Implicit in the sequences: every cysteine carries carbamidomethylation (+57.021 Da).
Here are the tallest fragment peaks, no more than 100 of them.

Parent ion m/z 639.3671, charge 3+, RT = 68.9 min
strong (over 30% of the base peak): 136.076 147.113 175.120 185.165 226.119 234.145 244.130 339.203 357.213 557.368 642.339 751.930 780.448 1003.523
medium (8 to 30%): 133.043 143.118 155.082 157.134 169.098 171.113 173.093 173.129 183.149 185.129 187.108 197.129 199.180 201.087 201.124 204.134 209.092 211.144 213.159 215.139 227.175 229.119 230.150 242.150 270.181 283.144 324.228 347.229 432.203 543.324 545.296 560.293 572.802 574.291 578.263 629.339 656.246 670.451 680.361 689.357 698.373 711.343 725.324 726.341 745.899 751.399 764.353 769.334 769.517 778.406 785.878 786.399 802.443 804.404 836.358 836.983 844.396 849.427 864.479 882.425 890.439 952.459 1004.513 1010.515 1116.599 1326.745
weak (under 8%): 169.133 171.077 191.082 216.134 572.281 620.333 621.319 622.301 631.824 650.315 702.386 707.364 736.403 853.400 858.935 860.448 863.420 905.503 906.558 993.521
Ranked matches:
1. DKLGPAAEIDHVIPLISK, almost certain
Monoisotopic mass: 1915.0779 Da | Mass error: +0.8 ppm | From protein: Kalirin (KALRN, O60229) | Residues: 1037-1054 | Organism: Homo sapiens | Order taken from the database: D1-K2, P5-D10, P14-L15
Annotation: [(147.113, "y1"), (216.134, "a2"), (226.119, "b2-H2O"), (234.145, "y2"), (244.130, "b2"), (270.181, "y5-H2O++"), (324.228, "internal-IPL"), (339.203, "b3-H2O"), (347.229, "y3"), (357.213, "b3"), (557.368, "y5"), (574.291, "b11++"), (670.451, "y6"), (680.361, "b13++"), (751.930, "y14++"), (769.517, "y7"), (780.448, "y15++"), (836.983, "y16++"), (1010.515, "b10")]

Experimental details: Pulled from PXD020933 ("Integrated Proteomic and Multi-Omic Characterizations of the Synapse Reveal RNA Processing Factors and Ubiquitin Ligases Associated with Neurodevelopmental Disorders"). The study covers Homo sapiens and Mus musculus. Recorded for this sample: strain: hiPSC-derived induced neurons; material: induced neurons; time: 3 weeks; extract: postsynaptic density fraction. Protease used: trypsin. Setup: Q Exactive, HCD.